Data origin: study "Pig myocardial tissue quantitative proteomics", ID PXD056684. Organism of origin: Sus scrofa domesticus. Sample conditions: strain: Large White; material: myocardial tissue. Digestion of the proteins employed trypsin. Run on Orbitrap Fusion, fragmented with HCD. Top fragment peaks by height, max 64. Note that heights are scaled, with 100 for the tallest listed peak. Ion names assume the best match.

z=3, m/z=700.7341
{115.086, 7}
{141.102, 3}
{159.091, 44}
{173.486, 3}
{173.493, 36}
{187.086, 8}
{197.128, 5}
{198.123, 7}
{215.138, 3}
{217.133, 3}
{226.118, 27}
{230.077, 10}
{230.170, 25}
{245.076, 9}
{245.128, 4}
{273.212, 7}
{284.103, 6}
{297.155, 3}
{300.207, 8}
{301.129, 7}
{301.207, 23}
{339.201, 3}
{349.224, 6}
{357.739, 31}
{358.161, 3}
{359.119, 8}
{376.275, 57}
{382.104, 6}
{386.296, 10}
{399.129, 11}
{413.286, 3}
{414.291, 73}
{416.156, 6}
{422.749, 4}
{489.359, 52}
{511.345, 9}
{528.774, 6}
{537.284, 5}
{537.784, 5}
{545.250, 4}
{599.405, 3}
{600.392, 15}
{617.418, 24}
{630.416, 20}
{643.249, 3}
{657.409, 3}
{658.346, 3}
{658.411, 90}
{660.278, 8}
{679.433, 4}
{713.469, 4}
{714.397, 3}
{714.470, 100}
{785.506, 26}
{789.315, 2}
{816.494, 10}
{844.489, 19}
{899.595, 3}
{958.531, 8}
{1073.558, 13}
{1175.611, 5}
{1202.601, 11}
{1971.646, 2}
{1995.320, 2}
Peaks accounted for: imm W (159.091); internal-PQ-CO (198.123); internal-PF-CO (217.133); internal-PQ (226.118); internal-ND (230.077); cleaved tag (230.170); internal-DE (245.076); internal-PF (245.128); a1 (273.212); internal-APQ (297.155); internal-WN (301.129); b1 (301.207); internal-PQI (339.201); y4-NH3(2+) (349.224); y4(2+) (357.739); internal-DEI (358.161); internal-NDE (359.119); y1 (376.275); a2 (386.296); b2 (414.291); internal-WND (416.156); y2 (489.359); b3 (511.345); internal-PFWN (545.250); y3-H2O (599.405); y3-NH3 (600.392); y3 (617.418); a4 (630.416); b4 (658.411); internal-PFWND (660.278); y4 (714.470); y5 (785.506); internal-PFWNDE (789.315); a5 (816.494); b5 (844.489); b6 (958.531); b7 (1073.558); b8 (1202.601)
Proposed peptides:
1. (+229.16)-ALPFWNDEIAPQIK(+229.16) | very strong
Calculated mass: 2099.1821 Da
Intensity explained: 84%
Backbone bonds with an ion: 13 of 13